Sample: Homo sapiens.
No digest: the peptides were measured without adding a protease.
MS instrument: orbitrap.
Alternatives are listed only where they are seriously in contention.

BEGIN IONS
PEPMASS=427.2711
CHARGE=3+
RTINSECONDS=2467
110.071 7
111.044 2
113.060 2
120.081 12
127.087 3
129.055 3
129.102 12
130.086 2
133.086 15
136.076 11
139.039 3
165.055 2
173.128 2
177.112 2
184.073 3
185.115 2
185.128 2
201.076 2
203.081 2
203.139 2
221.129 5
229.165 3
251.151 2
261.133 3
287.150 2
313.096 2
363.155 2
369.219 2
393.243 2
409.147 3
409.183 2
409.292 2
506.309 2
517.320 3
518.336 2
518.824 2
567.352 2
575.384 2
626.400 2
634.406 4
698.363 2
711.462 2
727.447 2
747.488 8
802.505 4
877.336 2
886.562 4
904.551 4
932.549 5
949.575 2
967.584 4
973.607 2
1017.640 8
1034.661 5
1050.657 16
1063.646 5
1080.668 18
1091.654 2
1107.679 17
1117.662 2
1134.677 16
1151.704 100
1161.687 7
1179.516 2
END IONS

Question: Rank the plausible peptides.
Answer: KTFRIKRFLA
P(correct): 99%

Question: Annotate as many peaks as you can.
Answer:
y9	1151.70
y9-NH3	1134.68
y8	1050.66
imm(F)	120.08
y6	747.49
y5	634.41
y7-NH3	886.56
y8-NH3++	517.32
y4	506.31
y9-H2O++	567.35
y2	203.14
y2-H2O	185.13

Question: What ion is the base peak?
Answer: The peak at m/z 1151.704 comes from y9, that is, the last 9 residues (TFRIKRFLA), charge 1+.